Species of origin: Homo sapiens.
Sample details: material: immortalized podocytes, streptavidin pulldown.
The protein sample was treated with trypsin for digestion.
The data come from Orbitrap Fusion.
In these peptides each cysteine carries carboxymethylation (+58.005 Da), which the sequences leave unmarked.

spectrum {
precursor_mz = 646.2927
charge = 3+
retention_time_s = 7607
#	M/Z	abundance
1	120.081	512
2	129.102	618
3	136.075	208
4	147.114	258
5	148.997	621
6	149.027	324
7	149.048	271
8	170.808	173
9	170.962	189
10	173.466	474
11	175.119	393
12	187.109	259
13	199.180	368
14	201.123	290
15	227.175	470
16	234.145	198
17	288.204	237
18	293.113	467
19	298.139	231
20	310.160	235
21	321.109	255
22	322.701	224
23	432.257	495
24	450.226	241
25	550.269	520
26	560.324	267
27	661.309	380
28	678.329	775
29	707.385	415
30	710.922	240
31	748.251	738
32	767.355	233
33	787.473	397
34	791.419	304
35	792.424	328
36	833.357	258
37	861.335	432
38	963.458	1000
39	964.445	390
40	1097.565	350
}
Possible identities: {"SPAESCDLLGDIQTCIR": "99%"}
PTMs: only the fixed ones
Calculated monoisotopic mass: 1935.8554 Da
Backbone bonds with an ion: 8 of 16
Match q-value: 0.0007
Protein match: Myb-binding protein 1A (MYBBP1A, Q9BQG0)
Residues: 609-625
Organism: Homo sapiens
Order not shown by the fragments: S1-D7, G10-D11, T14-C15
Matched peaks:
ion	m/z
y8	963.458
y5	678.329
b7	748.251
y4	550.269
b8	861.335
y1	175.119
y5-NH3	661.309
y6	791.419
y2	288.204
int(PAE)	298.139